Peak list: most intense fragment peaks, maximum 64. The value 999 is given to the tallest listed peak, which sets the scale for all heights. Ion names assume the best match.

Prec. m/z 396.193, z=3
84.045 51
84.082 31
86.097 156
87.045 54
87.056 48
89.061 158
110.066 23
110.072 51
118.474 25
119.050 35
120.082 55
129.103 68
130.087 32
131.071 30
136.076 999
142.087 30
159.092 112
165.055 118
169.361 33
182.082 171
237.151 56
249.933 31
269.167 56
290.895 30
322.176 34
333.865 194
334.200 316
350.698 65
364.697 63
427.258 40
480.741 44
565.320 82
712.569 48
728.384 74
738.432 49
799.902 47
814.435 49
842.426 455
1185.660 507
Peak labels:
| m/z | ion |
|---|---|
| 86.097 | imm. L/I |
| 87.056 | imm. N |
| 110.072 | imm. H |
| 136.076 | imm. Y |
| 182.082 | y_1 |
| 364.697 | b_6++ |
| 565.320 | b_5 |
| 728.384 | b_6 |
| 814.435 | a_7 |
| 842.426 | b_7 |
Call: HRTGLYNYY [confident, 98%]
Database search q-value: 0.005; Protein: Serpin H1 (SERPINH1, P50454); Position in protein: 238-246; Protein's organism: Homo sapiens; Measured neutral mass: 1185.557 Da

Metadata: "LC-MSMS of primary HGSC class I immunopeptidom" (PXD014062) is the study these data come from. The specimen is from Homo sapiens. No protease step here; the peptides were measured undigested. The data come from Q Exactive HF.